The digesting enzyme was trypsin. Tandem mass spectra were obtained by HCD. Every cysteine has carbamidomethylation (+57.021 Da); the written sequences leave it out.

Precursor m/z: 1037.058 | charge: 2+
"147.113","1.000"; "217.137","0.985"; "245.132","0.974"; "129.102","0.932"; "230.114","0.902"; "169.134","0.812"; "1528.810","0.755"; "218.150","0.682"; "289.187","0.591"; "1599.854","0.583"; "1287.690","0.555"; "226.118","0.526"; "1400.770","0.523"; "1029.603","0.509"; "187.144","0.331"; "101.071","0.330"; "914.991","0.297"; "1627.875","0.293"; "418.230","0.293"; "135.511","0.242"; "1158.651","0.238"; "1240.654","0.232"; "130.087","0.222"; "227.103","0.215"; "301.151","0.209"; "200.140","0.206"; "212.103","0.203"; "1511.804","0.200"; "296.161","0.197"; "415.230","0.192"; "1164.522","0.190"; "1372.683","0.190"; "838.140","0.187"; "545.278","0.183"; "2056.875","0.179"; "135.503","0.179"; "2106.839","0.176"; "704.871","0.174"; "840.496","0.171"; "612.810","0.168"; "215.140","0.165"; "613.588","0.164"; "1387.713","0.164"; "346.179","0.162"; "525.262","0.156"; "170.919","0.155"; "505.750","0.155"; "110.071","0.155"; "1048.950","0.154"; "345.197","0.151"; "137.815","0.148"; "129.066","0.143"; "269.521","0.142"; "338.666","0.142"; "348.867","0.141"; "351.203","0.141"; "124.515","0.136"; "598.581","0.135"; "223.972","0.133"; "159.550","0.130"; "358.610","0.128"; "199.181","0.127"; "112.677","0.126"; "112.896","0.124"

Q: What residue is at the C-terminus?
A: K (lysine).

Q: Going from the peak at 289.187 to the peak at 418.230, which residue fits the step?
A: Subtraction gives 129.043, which matches the residue mass of glutamate (E) (129.043).

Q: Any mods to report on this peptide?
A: No reportable modification.

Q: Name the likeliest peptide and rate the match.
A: LMTQAQLEEATRLAVEAAK (0.99)

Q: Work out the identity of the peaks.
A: 147.113 is y1; 218.150 is y2; 289.187 is y3; 418.230 is y4; 1029.603 is y10; 1158.651 is y11; 1287.690 is y12; 1400.770 is y13; 914.991 is y17++; 245.132 is b2; 346.179 is b3; 545.278 is b5; 1372.683 is b12; 129.102 is y1-H2O; 130.087 is y1-NH3; 200.140 is y2-H2O; 840.496 is y8-NH3; 1511.804 is y14-NH3; 217.137 is a2; 212.103 is int TQ-H2O; 230.114 is int TQ; 301.151 is int TQA; 101.071 is Q immonium

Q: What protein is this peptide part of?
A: Small ribosomal subunit protein mS22 (Mrps22, Q9CXW2), residues 104 to 122.

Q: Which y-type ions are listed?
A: y1, y2, y3, y4, y10, y11, y12, y13 and y17.

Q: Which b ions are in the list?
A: b2, b3, b5 and b12.